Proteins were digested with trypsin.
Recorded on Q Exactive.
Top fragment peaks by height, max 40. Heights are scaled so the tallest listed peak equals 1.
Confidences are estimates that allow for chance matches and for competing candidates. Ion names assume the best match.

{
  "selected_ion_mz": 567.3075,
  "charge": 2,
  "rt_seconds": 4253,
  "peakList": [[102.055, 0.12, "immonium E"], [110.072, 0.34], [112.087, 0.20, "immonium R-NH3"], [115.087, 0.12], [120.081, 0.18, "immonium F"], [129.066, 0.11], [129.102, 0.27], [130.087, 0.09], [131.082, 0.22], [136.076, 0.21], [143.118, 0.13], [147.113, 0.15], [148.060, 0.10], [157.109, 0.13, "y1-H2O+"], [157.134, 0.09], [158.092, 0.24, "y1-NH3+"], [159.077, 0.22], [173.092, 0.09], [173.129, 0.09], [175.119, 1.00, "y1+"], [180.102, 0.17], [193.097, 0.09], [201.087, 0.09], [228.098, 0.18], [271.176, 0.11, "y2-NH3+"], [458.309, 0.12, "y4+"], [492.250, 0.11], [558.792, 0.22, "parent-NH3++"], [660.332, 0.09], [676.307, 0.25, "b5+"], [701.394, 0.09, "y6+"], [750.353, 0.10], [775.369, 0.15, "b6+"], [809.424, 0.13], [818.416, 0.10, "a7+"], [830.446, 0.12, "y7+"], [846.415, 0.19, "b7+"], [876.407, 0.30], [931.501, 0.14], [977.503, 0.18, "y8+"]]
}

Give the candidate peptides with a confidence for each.
RFENEVALR (99%)

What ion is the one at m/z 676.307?
m/z 676.307 is assigned as b5+, that is, the first 5 residues (RFENE), charge 1+.

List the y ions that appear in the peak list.
y1, y4, y6, y7 and y8.

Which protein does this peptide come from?
Lon protease (lon_1, A0ABR4RBB9), residues 585 to 593.